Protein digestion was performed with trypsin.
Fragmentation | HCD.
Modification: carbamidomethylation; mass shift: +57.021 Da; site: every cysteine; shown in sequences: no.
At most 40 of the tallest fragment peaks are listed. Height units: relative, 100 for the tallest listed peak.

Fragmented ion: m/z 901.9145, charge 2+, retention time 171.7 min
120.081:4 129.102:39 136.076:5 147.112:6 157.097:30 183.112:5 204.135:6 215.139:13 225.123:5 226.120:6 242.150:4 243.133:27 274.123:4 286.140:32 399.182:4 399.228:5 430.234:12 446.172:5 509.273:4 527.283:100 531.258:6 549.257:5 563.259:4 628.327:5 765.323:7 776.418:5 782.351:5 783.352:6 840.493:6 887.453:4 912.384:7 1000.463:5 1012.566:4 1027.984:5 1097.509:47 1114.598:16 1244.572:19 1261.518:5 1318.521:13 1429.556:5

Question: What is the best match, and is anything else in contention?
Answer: GVELCFPENETPPEGK - 99%

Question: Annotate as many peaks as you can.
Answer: F immonium at 120.081; a2 at 129.102; y1 at 147.112; b2 at 157.097; y2 at 204.135; int(EL-CO) at 215.139; int(EL-H2O) at 225.123; int(EL) at 243.133; int(LC) at 274.123; b3 at 286.140; b4 at 399.228; y4 at 430.234; y5-H2O at 509.273; y5 at 527.283; y10++ at 549.257; y6 at 628.327; y9 at 1000.463; y10 at 1097.509; y11 at 1244.572

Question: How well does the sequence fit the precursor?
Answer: That is an error of -2.7 ppm, since the calculated m/z is 901.9169.